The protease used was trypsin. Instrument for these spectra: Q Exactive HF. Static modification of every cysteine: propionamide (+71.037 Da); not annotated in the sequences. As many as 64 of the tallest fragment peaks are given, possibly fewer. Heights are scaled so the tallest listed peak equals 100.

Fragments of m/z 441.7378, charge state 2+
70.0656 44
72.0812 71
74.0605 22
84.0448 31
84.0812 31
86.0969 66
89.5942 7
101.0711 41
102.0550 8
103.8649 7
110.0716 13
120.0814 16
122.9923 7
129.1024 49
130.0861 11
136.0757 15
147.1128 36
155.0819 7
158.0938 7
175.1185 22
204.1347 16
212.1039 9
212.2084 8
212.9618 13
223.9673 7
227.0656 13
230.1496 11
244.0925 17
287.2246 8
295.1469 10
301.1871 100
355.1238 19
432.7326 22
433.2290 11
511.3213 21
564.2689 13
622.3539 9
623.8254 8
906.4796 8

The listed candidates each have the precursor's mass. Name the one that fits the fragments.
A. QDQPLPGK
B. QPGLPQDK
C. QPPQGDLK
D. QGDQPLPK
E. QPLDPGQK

Answer: A
Matched b and y ion counts: 5 for A, 1 for B, 1 for C, 1 for D and 1 for E.

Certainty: confident
Assignments:
- y1+, 147.11
- y2+, 204.13
- y3+, 301.19
- y5+, 511.32
- b2+, 244.09
- y1-H2O+, 129.10
- y1-NH3+, 130.09
- y6-NH3+, 622.35
- b2-NH3+, 227.07
- b3-NH3+, 355.12
- a1+, 101.07
- precursor-H2O++, 432.73
- precursor-NH3++, 433.23
- internal PG, 155.08
- P immonium, 70.07
- Q-NH3 immonium, 84.04
- K-NH3 immonium, 84.08
- L/I immonium, 86.10